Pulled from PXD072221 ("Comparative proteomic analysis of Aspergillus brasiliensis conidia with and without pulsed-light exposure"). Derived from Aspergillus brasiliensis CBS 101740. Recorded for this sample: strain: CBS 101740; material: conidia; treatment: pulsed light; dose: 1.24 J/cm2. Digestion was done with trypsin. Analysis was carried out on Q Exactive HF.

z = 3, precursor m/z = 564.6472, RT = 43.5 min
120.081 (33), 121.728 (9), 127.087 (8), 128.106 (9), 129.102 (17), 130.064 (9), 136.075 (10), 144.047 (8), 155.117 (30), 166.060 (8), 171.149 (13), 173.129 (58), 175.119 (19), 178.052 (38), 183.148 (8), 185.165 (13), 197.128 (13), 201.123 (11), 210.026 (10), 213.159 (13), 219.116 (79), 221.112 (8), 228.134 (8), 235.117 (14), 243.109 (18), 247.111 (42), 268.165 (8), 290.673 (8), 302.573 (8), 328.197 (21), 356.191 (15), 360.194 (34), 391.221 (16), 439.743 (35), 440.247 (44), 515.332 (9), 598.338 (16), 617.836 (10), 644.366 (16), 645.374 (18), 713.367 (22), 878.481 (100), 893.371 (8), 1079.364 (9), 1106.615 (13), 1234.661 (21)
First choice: M[Oxidation]VLVGAGGIPHEQLVR
Estimated confidence: 90%
Not ruled out: n/a
PTMs: oxidation on M1
Molecular formula: C74H126N22O21S
Precursor error: +0.5 ppm
Explained intensity: 41%
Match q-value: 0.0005
Protein: mitochondrial processing peptidase (ASPBRDRAFT_52481, A0A1L9URW4)
Residues: 537-552
Precursor neutral mass: 1690.920 Da
Assignments:
| m/z | ion |
|---|---|
| 175.119 | y1 |
| 515.332 | y4 |
| 644.366 | y5 |
| 391.221 | y6²⁺ |
| 878.481 | y7 |
| 439.743 | y7²⁺ |
| 247.111 | b2 |
| 360.194 | b3 |
| 219.116 | a2 |
| 228.134 | int. VGA |
| 243.109 | int. GAGG |
| 268.165 | int. GIP |